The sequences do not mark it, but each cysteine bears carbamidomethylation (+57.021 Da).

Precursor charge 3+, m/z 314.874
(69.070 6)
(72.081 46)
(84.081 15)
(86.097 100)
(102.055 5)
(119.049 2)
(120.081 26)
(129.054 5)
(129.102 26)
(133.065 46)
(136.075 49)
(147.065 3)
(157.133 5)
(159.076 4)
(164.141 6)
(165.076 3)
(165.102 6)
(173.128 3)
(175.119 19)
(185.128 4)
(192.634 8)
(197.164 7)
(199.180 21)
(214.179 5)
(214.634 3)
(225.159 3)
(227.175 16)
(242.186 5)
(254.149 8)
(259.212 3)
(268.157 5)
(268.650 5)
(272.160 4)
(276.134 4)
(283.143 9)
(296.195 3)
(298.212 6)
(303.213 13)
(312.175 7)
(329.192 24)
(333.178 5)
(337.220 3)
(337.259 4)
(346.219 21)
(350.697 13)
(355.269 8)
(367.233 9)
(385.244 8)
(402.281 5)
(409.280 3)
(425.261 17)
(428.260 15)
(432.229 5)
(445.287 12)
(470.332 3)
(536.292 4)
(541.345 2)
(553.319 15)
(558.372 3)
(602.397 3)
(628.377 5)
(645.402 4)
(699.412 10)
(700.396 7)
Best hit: LLAFLLPR
P(correct): 80%
Could also be: another sequence or form [20%]
Measured neutral mass: 941.600 Da
Fragment matches: 86.10 [imm L/I], 120.08 [imm F], 175.12 [y1], 199.18 [a2], 227.18 [b2], 298.21 [b3], 445.29 [b4], 558.37 [b5], 628.38 [y5-NH3], 645.40 [y5], 699.41 [y6-NH3]

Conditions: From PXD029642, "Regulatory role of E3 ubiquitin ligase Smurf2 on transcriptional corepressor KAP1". The origin of the sample is Homo sapiens. Conditions of this sample: strain: HEK293T; material: cells; genotype: FLAG-KAP1 overexpression. Digestion protease: trypsin. How were the spectra acquired? On Q Exactive, using HCD.